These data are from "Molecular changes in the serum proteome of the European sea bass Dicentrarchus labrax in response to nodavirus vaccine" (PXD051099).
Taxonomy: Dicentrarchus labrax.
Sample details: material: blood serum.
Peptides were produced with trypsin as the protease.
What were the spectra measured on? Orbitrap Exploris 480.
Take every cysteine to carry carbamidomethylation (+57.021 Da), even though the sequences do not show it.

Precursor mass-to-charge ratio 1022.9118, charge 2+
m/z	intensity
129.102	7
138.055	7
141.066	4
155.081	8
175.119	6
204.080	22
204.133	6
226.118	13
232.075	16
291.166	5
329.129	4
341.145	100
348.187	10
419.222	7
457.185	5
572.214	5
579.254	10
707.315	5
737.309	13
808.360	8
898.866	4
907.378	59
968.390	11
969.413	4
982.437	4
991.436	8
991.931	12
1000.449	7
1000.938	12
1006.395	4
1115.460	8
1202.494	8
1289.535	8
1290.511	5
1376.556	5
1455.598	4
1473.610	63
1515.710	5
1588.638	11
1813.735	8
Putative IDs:
1. CAPGADPSSSFCTQCAGSGK (near certain, 99%)
PTMs: only the fixed ones; Chemical formula: C80H125N25O32S3; Calculated monoisotopic mass: 2043.8085 Da; Error: +0.3 ppm; Bond coverage: 16 of 19; Neutral mass: 2043.809 Da; Specificity: one end was not made by the enzyme; Order taken from the database: C1-A2, G4-A5, G19-K20
Fragment assignments:
129.102	7	y1-H2O+
138.055	7	unknown
141.066	4	unknown
155.081	8	int PG
175.119	6	unknown
204.080	22	a2+
204.133	6	y2+
226.118	13	int APG
232.075	16	b2+
291.166	5	y3+
329.129	4	b3+
341.145	100	int PGAD
348.187	10	y4+
419.222	7	y5+
457.185	5	b5+
572.214	5	b6+
579.254	10	y6+
707.315	5	y7+
737.309	13	y14++
808.360	8	y8+
898.866	4	y18-NH3++
907.378	59	y18++
968.390	11	y9+
969.413	4	unknown
982.437	4	unknown
991.436	8	unknown
991.931	12	unknown
1000.449	7	unknown
1000.938	12	unknown
1006.395	4	unknown
1115.460	8	y10+
1202.494	8	y11+
1289.535	8	y12+
1290.511	5	unknown
1376.556	5	y13+
1455.598	4	y14-H2O+
1473.610	63	y14+
1515.710	5	unknown
1588.638	11	y15+
1813.735	8	y18+